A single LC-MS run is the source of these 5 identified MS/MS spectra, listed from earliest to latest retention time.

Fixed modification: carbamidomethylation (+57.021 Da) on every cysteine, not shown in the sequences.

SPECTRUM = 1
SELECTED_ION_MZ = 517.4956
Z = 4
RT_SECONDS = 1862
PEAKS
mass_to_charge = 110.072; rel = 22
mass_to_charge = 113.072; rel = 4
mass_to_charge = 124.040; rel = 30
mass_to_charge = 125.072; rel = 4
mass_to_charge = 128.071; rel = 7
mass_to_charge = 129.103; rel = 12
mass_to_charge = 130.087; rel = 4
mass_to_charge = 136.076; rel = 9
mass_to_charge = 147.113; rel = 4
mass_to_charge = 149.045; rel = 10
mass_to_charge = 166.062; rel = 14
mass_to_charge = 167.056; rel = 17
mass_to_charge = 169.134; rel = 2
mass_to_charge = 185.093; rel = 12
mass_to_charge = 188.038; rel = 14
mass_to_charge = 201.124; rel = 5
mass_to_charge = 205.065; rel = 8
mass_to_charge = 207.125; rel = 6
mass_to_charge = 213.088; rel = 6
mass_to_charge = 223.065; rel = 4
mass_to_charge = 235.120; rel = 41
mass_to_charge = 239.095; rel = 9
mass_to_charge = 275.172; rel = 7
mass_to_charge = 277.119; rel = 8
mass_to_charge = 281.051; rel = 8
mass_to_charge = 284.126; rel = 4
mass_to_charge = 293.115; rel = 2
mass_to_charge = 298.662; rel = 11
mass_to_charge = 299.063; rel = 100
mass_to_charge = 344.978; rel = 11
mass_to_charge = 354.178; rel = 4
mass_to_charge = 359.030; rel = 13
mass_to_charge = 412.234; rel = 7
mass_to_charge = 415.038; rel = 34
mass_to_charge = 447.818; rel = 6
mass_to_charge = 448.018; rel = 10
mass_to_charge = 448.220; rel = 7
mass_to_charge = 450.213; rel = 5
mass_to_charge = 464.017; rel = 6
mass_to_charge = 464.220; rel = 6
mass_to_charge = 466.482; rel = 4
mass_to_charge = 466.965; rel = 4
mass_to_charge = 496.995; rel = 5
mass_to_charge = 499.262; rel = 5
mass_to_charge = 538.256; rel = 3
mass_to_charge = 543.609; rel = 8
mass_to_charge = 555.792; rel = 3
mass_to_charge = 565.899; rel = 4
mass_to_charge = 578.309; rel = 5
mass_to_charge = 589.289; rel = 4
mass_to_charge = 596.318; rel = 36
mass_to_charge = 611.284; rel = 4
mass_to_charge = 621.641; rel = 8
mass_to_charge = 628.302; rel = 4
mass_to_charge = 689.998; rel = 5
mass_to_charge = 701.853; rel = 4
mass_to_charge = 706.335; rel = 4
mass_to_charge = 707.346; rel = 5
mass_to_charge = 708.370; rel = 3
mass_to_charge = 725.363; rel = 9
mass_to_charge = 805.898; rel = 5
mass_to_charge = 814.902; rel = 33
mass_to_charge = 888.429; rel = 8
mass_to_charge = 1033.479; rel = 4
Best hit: GM[Oxidation]PHPETGKDLYEPSHGAK
Confidence: very high
Explained intensity: 35%; Bonds covered: 11 of 18
Fragment assignments:
596.32 → y6
814.90 → y15++
110.07 → H immonium
129.10 → y1-H2O
298.66 → y6++
136.08 → Y immonium
725.36 → y7
205.07 → b2
888.43 → y8
621.64 → y17+++
543.61 → y15+++
412.23 → y4
275.17 → y3
450.21 → int(PSHGA)
805.90 → y15-H2O++
499.26 → y5
201.12 → y2-NH3
707.35 → y7-H2O
578.31 → y6-H2O
589.29 → y16+++
147.11 → y1
354.18 → y7-H2O++
130.09 → y1-NH3
701.85 → y13++
466.48 → y17++++

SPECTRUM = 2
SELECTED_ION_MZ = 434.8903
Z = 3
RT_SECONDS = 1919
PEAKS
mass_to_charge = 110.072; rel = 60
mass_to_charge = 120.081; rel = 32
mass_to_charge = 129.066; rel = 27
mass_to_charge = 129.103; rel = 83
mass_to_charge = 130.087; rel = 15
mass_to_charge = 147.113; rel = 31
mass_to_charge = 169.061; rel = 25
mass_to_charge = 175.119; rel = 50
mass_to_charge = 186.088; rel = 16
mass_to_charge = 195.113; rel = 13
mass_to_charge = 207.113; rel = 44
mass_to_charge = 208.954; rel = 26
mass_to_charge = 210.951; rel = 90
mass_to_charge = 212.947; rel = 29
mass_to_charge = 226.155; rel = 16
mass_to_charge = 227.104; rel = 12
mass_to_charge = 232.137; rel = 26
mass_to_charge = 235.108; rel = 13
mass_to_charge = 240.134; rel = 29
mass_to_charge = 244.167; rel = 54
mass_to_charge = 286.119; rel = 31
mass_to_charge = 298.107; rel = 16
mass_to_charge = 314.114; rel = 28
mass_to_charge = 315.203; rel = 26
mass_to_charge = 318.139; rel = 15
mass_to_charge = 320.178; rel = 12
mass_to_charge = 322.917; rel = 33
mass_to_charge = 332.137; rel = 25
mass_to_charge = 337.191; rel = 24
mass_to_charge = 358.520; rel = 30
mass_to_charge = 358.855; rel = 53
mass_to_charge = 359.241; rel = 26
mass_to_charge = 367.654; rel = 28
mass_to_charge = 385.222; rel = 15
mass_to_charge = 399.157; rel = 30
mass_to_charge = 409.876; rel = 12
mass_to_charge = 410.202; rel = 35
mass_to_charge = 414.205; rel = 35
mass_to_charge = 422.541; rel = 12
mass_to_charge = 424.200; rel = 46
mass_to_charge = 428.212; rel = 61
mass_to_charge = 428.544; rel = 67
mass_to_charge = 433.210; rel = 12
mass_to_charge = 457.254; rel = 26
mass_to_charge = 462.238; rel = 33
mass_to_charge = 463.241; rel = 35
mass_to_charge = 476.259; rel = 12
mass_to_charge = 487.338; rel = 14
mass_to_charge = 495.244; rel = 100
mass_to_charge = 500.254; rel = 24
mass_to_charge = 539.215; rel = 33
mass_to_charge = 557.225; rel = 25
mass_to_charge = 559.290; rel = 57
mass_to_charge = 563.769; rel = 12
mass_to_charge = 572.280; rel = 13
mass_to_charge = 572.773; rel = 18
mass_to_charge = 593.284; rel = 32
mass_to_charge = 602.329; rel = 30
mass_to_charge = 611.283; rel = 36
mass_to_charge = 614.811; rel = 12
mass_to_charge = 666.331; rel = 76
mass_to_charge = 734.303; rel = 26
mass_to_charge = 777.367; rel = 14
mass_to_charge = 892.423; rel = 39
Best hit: GQKPPEGFM[Oxidation]APK
Confidence: very high
Explained intensity: 34%; Bonds covered: 8 of 11
Fragment assignments:
495.24 → y9++
129.10 → y1-H2O
666.33 → y6
559.29 → y10++
244.17 → y2
892.42 → y8
463.24 → y9-CH4SO++
462.24 → y4
120.08 → F immonium
147.11 → y1
602.33 → y6-CH4SO
315.20 → y3
169.06 → b2-NH3
226.16 → y2-H2O
186.09 → b2
130.09 → y1-NH3
777.37 → y7-H2O
614.81 → y11-NH3++

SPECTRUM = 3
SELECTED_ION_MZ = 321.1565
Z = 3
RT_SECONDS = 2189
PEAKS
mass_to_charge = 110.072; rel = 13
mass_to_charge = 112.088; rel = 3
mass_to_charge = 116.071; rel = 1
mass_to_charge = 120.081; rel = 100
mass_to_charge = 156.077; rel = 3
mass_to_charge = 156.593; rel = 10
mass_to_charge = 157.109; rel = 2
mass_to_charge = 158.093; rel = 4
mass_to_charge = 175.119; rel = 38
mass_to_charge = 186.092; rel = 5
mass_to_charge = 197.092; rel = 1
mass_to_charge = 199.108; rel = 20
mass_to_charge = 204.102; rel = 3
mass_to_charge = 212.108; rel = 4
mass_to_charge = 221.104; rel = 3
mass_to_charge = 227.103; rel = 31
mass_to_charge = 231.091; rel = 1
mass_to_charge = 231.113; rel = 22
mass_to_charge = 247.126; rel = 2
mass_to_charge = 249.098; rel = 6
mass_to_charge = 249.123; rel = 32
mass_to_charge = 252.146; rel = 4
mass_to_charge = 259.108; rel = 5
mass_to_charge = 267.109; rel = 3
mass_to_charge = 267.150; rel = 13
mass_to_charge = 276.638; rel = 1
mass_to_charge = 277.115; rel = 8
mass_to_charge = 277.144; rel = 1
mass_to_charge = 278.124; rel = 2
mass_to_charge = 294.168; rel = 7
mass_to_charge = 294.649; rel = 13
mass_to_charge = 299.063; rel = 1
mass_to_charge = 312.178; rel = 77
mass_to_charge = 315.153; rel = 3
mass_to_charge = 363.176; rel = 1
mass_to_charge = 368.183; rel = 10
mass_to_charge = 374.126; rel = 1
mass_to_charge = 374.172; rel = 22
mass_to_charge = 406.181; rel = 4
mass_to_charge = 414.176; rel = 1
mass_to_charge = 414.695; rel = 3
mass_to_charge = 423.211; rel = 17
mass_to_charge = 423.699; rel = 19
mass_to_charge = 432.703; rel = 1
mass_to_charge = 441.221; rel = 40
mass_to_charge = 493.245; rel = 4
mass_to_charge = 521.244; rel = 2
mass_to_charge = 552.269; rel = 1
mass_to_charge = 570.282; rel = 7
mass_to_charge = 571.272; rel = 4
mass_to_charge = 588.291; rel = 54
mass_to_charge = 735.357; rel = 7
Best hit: PEFFEHR
Confidence: very high
Explained intensity: 81%; Bonds covered: 6 of 6
Fragment assignments:
120.08 → F immonium
312.18 → y2
588.29 → y4
441.22 → y3
175.12 → y1
227.10 → b2
374.17 → b3
199.11 → a2
423.70 → y6-H2O++
423.21 → y3-H2O
110.07 → H immonium
294.65 → y4++
156.59 → y2++
368.18 → y5++
294.17 → y2-H2O
570.28 → y4-H2O
735.36 → y5
249.10 → int(EH-H2O)
212.11 → y3-H2O++
493.25 → a4
158.09 → y1-NH3
315.15 → parent-H2O+++
267.11 → int(EH)
112.09 → R-NH3 immonium
157.11 → y1-H2O
521.24 → b4
432.70 → y6++
414.18 → int(FEH)

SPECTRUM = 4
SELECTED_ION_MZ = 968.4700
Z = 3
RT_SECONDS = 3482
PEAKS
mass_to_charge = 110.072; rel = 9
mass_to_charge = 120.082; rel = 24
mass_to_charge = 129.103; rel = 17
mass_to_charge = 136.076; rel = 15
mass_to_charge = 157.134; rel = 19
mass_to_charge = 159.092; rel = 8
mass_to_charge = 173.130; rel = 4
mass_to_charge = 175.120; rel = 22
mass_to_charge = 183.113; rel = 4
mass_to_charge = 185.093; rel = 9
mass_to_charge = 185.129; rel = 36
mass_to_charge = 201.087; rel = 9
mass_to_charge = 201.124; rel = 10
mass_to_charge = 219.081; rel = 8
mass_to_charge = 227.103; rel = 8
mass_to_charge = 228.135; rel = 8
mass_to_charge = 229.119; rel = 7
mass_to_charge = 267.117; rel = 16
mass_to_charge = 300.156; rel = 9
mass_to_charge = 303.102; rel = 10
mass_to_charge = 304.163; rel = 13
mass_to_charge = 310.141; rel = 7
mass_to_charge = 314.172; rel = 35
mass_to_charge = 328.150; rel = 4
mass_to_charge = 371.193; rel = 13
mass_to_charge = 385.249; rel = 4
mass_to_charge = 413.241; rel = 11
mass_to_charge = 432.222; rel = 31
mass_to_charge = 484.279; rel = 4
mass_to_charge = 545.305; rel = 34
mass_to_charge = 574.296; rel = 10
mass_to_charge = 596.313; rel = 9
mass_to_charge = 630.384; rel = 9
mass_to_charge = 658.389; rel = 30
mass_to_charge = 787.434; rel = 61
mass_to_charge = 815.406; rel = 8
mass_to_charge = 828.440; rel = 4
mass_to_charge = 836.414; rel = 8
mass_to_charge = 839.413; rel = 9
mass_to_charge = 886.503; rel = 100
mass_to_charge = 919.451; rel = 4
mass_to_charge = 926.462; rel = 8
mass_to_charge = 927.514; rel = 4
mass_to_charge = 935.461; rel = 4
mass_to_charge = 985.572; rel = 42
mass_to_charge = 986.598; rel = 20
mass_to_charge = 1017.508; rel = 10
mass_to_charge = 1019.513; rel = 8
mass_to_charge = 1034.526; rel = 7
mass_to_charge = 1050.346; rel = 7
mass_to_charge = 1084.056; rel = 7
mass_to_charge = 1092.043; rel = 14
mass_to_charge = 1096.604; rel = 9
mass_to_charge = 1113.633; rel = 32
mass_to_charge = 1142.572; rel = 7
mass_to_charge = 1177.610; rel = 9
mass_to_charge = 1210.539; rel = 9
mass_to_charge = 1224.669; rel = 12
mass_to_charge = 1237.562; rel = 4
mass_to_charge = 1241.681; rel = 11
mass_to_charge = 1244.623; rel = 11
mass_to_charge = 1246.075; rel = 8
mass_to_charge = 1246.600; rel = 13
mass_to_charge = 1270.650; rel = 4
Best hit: [Carbamyl]-LVLKTDSCDVNDCVQQVVELLQER
Confidence: high
Explained intensity: 50%; Bonds covered: 10 of 23
Fragment assignments:
886.50 → y7
787.43 → y6
985.57 → y8
545.31 → y4
1113.63 → y9
432.22 → y3
658.39 → y5
175.12 → y1
129.10 → a1
371.19 → int(LQE)
304.16 → y2
1224.67 → y10-NH3
1241.68 → y10
201.12 → int(VE-CO)
1096.60 → y9-NH3
228.14 → int(VQ)
229.12 → int(VE)
484.28 → y8-H2O++

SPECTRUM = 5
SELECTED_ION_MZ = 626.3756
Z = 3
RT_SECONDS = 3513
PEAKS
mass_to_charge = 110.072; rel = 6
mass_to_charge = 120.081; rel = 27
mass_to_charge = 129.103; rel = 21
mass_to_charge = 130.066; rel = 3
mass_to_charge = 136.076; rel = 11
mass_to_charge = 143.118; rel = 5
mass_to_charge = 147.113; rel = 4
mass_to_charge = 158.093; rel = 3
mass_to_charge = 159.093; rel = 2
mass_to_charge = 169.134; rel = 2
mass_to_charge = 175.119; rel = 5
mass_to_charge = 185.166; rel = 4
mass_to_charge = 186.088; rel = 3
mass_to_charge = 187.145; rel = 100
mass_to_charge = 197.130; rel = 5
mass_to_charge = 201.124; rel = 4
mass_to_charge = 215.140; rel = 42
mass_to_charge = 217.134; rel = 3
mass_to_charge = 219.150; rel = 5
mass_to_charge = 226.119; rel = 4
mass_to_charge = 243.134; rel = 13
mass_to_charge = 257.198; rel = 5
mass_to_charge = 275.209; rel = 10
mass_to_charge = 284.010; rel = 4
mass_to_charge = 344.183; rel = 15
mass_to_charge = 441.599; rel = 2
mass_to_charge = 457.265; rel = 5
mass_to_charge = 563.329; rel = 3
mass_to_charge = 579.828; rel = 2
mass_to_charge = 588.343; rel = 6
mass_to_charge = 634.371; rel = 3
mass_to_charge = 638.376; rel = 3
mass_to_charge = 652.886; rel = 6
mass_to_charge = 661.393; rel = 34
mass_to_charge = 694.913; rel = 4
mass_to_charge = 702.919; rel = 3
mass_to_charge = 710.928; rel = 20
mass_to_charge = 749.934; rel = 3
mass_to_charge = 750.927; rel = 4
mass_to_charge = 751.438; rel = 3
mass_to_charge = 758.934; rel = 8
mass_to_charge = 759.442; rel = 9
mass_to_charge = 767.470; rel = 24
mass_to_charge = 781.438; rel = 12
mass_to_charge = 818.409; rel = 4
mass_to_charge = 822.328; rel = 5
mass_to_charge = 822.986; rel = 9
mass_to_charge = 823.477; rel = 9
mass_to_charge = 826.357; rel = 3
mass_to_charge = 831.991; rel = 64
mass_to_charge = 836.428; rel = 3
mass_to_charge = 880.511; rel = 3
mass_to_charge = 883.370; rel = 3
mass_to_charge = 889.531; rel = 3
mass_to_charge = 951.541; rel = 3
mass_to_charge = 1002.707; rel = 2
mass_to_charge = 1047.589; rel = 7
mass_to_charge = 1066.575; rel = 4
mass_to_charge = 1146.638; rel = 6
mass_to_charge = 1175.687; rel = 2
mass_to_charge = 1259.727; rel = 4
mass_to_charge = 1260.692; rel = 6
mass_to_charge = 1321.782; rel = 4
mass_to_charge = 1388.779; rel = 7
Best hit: TLEIVPFRVAAYNKKK
Confidence: high
Explained intensity: 71%; Bonds covered: 6 of 15
Fragment assignments:
187.15 → a2
831.99 → y14++
215.14 → b2
661.39 → y11++
120.08 → F immonium
767.47 → y13++
129.10 → y1-H2O
710.93 → y12++
344.18 → b3
243.13 → int(LE)
136.08 → Y immonium
275.21 → y2
823.48 → y14-NH3++
822.99 → y14-H2O++
652.89 → y11-NH3++
457.27 → b4
197.13 → b2-H2O
257.20 → y2-H2O
147.11 → y1
1321.78 → y11

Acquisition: The origin of the sample is Homo sapiens. These are HCD spectra.